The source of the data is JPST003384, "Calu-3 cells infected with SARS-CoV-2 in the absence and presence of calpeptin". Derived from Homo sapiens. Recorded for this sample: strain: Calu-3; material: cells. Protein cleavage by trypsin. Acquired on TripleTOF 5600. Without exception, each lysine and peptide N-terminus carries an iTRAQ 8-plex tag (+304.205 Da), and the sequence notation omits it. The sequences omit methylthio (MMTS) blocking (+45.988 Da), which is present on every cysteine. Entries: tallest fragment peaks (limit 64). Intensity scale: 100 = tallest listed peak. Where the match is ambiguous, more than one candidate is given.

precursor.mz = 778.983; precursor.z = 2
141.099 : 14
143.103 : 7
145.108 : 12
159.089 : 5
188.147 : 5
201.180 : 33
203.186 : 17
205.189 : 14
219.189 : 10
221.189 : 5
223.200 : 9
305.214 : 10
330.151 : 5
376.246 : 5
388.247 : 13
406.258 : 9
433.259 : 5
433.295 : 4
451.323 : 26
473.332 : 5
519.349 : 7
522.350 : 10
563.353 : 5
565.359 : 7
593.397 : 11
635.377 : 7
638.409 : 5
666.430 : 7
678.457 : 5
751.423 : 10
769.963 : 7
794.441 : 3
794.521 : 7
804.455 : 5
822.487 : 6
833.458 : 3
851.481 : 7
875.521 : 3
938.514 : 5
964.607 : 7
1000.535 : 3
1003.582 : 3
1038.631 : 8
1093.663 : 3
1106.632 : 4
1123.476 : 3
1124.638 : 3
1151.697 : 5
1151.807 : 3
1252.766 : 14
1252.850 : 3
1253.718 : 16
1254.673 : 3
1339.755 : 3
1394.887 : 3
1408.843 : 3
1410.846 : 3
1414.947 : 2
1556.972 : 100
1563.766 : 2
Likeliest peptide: TIFQGIAAK
ID confidence: very strong, 99%
Calculated mass: 1555.9547 Da | Matched intensity: 17% | Cleavages seen: 6 of 8 | Protein match: 6-phosphogluconate dehydrogenase, decarboxylating (PGD, P52209) | Protein positions: 155-163 | Precursor neutral mass: 1555.951 Da | Residues the ladder does not order: F3-G5
Identified fragments: 406.258 b1, 451.323 y1, 519.349 b2, 522.350 y2, 593.397 y3, 638.409 a3, 851.481 b5, 1038.631 y7, 1106.632 b8, 1151.697 y8